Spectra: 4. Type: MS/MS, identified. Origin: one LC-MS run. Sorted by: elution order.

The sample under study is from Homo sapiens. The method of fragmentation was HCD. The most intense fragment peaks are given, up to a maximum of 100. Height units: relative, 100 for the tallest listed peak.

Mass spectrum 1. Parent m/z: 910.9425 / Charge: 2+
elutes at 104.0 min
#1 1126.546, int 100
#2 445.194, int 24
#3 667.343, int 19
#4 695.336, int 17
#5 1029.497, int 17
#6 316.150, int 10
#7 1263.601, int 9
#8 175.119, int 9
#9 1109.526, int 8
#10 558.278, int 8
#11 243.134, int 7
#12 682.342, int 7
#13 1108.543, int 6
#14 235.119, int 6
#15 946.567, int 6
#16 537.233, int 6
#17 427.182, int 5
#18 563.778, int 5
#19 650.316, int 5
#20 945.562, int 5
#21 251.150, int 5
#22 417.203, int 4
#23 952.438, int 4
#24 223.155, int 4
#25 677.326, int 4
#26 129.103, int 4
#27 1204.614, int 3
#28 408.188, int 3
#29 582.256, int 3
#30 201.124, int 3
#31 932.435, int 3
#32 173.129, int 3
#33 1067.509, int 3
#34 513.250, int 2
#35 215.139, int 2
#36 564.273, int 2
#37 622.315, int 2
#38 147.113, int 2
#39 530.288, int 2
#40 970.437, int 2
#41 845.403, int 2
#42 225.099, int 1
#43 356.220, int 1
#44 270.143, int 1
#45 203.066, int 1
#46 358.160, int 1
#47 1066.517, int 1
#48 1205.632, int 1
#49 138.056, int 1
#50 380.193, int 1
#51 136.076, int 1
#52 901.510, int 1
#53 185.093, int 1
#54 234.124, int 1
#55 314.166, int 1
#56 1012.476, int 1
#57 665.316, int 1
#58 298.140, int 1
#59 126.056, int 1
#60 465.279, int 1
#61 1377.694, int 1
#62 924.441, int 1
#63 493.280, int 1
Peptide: SDLELHPPSYPWSHR, probability 99%
Peak assignments: 136.076: immonium Y, 175.119: y1, 185.093: internal PS, 203.066: b2, 215.139: internal LE-CO, 223.155: internal LH-CO, 225.099: internal SH, 235.119: internal HP, 243.134: internal LE, 251.150: internal LH, 298.140: b3-H2O, 316.150: b3, 356.220: internal LEL, 358.160: internal DLE, 380.193: internal ELH, 427.182: b4-H2O, 445.194: b4, 493.280: internal LELH, 558.278: b5, 563.778: y9++, 665.316: y5-NH3, 667.343: a6, 677.326: b6-H2O, 682.342: y5, 695.336: b6, 845.403: y6, 932.435: y7, 1012.476: y8-NH3, 1029.497: y8, 1108.543: y9-H2O, 1109.526: y9-NH3, 1126.546: y9, 1263.601: y10

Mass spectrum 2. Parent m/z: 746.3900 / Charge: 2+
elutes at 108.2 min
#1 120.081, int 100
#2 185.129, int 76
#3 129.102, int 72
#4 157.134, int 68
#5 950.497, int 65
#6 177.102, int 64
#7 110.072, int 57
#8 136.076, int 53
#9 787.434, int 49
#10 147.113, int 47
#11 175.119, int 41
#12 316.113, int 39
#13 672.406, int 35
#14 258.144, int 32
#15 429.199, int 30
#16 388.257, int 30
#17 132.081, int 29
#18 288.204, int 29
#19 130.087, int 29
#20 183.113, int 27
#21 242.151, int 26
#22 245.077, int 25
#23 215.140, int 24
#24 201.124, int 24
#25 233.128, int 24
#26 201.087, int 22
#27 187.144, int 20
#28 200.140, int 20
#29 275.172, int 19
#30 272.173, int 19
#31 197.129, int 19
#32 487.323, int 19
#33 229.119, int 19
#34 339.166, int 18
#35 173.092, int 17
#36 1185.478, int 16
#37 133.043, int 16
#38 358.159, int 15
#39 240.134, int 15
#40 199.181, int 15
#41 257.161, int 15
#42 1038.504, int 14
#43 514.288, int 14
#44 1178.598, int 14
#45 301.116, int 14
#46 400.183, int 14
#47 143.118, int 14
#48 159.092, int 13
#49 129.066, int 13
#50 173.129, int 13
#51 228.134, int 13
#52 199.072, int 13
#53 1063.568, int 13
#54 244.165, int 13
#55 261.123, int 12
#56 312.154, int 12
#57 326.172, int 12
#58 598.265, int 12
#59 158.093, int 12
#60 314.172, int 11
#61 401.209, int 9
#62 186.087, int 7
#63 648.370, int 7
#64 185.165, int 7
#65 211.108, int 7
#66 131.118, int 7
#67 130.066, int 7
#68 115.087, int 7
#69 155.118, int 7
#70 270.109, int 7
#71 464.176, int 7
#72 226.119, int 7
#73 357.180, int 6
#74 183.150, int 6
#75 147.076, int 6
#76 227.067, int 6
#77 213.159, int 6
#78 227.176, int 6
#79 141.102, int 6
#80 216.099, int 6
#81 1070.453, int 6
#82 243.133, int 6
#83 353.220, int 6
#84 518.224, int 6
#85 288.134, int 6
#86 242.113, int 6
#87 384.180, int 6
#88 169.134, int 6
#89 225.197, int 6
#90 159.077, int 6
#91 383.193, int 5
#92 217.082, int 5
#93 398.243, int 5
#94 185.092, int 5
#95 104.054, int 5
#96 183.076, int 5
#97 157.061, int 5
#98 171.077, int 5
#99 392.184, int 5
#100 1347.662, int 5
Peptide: LAEDLYDGQVLQK, probability 99%
Peak assignments: 129.102: y1-H2O, 130.087: y1-NH3, 136.076: immonium Y, 147.113: y1, 157.134: a2, 185.129: b2, 257.161: y2-H2O, 258.144: y2-NH3, 275.172: y2, 301.116: internal DGQ, 314.172: b3, 316.113: internal AED, 358.159: internal EDL, 388.257: y3, 392.184: internal DLY, 398.243: internal GQVL, 400.183: internal DGQV, 429.199: b4, 464.176: internal YDGQ, 487.323: y4, 672.406: y6, 787.434: y7, 950.497: y8, 1178.598: y10

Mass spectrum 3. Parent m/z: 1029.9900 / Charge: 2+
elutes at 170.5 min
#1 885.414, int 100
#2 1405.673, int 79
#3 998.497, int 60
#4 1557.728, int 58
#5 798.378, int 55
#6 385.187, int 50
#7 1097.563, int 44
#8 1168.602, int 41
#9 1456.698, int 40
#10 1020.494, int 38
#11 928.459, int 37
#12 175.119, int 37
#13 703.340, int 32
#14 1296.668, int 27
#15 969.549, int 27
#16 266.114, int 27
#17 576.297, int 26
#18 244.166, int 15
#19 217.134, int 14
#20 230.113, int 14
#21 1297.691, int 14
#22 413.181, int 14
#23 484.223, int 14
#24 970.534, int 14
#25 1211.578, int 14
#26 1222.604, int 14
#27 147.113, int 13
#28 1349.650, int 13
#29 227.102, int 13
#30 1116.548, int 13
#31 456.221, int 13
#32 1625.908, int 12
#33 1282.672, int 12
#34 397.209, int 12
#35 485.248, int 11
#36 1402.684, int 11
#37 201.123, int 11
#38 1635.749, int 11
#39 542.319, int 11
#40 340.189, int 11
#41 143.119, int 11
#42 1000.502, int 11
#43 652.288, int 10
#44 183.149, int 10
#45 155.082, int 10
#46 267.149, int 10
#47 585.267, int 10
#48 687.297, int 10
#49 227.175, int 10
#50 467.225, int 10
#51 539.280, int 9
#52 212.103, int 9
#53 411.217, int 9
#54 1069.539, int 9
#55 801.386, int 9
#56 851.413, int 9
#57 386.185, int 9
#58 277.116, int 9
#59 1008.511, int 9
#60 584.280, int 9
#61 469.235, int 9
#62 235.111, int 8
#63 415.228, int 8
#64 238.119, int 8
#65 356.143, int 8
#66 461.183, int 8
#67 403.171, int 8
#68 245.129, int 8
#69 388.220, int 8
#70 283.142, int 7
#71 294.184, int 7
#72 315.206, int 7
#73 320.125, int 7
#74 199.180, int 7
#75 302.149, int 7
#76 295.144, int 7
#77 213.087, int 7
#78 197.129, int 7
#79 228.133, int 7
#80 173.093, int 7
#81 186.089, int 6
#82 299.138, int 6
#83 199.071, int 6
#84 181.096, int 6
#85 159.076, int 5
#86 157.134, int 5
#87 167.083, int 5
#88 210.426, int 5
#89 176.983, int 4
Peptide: QGPFATC(cam)QAVLSPSEYFR at M+1, probability 85% / other, probability 15%
Peak assignments: 155.082: internal GP, 173.093: internal AT, 175.119: y1, 186.089: b2, 201.123: internal LS, 217.134: internal PF-CO, 245.129: internal PF, 266.114: b3-NH3, 283.142: b3, 302.149: internal GPF, 413.181: b4-NH3, 461.183: internal ATC(cam)Q, 484.223: b5-NH3, 485.248: y3, 576.297: y10-NH3++, 584.280: b6-H2O, 585.267: b6-NH3, 798.378: y6, 885.414: y7, 998.497: y8, 1020.494: parent-H2O++, 1097.563: y9, 1168.602: y10, 1296.668: y11, 1456.698: y12, 1557.728: y13

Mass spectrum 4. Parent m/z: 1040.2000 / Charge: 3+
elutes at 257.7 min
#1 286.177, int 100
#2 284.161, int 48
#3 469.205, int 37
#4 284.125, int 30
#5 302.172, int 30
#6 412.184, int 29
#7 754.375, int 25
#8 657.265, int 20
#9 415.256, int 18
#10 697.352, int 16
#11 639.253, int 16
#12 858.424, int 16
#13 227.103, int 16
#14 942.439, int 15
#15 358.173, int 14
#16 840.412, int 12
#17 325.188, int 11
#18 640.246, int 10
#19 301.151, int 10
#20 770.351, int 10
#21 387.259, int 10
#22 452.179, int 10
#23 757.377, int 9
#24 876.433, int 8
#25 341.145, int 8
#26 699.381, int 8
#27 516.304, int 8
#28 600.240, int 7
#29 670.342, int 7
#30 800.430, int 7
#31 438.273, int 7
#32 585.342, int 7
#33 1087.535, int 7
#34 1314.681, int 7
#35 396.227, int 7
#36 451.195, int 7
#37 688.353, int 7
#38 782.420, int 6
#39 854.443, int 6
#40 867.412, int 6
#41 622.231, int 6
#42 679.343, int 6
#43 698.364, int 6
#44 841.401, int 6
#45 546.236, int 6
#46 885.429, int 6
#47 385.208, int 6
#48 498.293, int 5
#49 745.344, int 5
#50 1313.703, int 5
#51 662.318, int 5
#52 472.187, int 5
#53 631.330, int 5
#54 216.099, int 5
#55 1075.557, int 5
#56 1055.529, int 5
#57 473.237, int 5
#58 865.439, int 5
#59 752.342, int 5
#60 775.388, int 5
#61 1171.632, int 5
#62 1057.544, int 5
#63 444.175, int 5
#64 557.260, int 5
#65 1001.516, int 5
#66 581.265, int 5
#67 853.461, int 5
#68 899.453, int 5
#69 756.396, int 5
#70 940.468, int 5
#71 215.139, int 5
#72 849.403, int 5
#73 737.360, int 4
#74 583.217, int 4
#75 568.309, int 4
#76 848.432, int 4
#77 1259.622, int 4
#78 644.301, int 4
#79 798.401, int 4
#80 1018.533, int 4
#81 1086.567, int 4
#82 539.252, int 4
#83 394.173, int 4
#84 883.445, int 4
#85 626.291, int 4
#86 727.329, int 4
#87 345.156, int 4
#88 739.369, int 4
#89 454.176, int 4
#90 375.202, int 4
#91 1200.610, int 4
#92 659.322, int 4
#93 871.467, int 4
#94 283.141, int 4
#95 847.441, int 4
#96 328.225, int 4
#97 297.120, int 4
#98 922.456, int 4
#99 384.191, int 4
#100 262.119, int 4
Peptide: STLITDGSTPINLFNTAFGLLGMGPEGQPLG, probability 99%
Peak assignments: 215.139: internal TL, 216.099: internal NT, 227.103: internal PE, 262.119: internal FN, 283.141: internal GQP, 284.125: internal GPE, 284.161: b3-H2O, 286.177: y3, 302.172: b3, 325.188: internal PIN, 328.225: internal TLI, 341.145: internal GPEG, 375.202: internal NLF, 387.259: a4, 396.227: y4-H2O, 412.184: internal PEGQ, 415.256: b4, 438.273: internal PINL, 498.293: b5-H2O, 516.304: b5, 585.342: internal PINLF, 631.330: b6, 670.342: b7-H2O, 679.343: y7-H2O, 688.353: b7, 697.352: y7, 699.381: internal PINLFN, 754.375: y8, 757.377: b8-H2O, 775.388: b8, 848.432: a9, 858.424: b9-H2O, 867.412: y9-H2O, 876.433: b9, 942.439: y10, 1055.529: y11, 1086.567: b11, 1200.610: b12, 1313.703: b13